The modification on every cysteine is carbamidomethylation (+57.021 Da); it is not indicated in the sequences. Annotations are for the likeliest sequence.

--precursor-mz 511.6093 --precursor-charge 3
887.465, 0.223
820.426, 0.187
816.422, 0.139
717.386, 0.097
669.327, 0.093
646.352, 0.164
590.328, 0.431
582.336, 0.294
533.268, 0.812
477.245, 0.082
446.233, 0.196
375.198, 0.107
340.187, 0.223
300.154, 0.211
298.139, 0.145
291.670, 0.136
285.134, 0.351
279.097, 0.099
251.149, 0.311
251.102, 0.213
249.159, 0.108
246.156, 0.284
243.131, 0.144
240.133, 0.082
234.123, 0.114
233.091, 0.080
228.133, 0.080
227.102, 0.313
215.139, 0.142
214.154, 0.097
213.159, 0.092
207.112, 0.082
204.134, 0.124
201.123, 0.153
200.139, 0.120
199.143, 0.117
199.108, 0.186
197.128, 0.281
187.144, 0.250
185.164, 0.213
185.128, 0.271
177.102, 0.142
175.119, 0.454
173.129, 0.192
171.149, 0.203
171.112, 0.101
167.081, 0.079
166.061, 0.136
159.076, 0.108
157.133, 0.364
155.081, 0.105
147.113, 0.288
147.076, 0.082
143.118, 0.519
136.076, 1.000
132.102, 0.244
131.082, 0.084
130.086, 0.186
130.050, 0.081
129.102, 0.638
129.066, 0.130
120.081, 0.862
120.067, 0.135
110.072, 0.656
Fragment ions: 175.119 -> y1; 246.156 -> y2; 375.198 -> y3; 446.233 -> y4; 533.268 -> y5; 646.352 -> y6; 717.386 -> y7; 251.149 -> b2; 477.245 -> b4; 590.328 -> b5; 816.422 -> b7; 887.465 -> b8; 298.139 -> internal-PEA; 340.187 -> internal-PEI; 110.072 -> H immonium
Proposed peptide: IHPEIPEALSAEAR (99%)
Mods: none
Chemical formula: C67H109N19O22
Calculated monoisotopic mass: 1531.7995 Da
Mass error: +4.3 ppm
Matched intensity: 30%
Cleavages seen: 10 of 13
Organism: Mus musculus
Observed mass: 1531.806 Da

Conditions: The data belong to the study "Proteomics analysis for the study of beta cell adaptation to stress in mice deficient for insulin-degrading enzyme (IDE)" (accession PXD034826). Organism(s): Mus musculus. Conditions of this sample: strain: NOD; material: pancreatic islets. The peptides come from proteins digested with trypsin. For these measurements the instrument was timsTOF. The peak lists were processed by MaxQuant, which moves fragments of known charge to their 1+ m/z.